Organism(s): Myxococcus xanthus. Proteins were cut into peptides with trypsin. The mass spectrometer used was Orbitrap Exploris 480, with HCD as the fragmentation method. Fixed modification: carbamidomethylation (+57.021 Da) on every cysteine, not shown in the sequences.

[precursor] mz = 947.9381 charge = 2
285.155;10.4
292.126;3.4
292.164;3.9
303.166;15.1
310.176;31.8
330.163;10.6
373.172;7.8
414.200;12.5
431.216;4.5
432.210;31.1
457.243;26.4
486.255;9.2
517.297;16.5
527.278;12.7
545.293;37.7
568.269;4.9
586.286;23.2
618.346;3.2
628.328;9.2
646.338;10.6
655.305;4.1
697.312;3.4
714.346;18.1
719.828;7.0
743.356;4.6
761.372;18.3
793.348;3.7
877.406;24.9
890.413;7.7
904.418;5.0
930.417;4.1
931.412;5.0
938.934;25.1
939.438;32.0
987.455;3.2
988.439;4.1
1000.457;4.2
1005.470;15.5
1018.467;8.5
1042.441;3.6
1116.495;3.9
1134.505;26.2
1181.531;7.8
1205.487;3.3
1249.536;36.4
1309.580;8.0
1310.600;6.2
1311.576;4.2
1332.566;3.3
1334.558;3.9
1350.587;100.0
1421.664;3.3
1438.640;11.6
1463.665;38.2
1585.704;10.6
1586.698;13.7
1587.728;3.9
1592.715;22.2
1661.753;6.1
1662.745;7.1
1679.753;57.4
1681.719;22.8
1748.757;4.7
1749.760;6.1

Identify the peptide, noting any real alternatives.
  SKSEITDEQYQEFYK (confidence 0.99)

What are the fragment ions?
m/z 285.16: b_3-18
m/z 292.16: y_2-18
m/z 303.17: b_3
m/z 310.18: y_2
m/z 330.16: SEI internal
m/z 414.20: b_4-18
m/z 431.22: SEIT internal
m/z 432.21: b_4
m/z 457.24: y_3
m/z 517.30: a_5
m/z 527.28: b_5-18
m/z 545.29: b_5
m/z 568.27: y_4-18
m/z 586.29: y_4
m/z 618.35: a_6
m/z 628.33: b_6-18
m/z 646.34: b_6
m/z 655.31: b_11^2+
m/z 697.31: y_5-17
m/z 714.35: y_5
m/z 719.83: b_12^2+
m/z 743.36: b_7-18
m/z 761.37: b_7
m/z 793.35: b_13^2+
m/z 877.41: y_6
m/z 890.41: b_8
m/z 904.42: y_14^2+
m/z 938.93: p-18^2+
m/z 939.44: p-17^2+
m/z 987.46: y_7-18
m/z 988.44: y_7-17
m/z 1000.46: b_9-18
m/z 1005.47: y_7
m/z 1018.47: b_9
m/z 1116.50: y_8-18
m/z 1134.51: y_8
m/z 1181.53: b_10
m/z 1249.54: y_9
m/z 1309.58: b_11
m/z 1332.57: y_10-18
m/z 1350.59: y_10
m/z 1438.64: b_12
m/z 1463.67: y_11
m/z 1585.70: b_13
m/z 1586.70: b_13 isotope
m/z 1592.72: y_12
m/z 1661.75: y_13-18
m/z 1662.75: y_13-17
m/z 1679.75: y_13
m/z 1748.76: b_14
m/z 1749.76: b_14 isotope

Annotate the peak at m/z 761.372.
mz=761.372; ion=b_7; description=the first 7 residues (SKSEITD), charge 1+

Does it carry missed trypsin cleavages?
Yes; the enzyme missed 1, after K2.

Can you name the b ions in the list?
b3, b4, b5, b6, b7, b8, b9, b10, b11, b12, b13 and b14.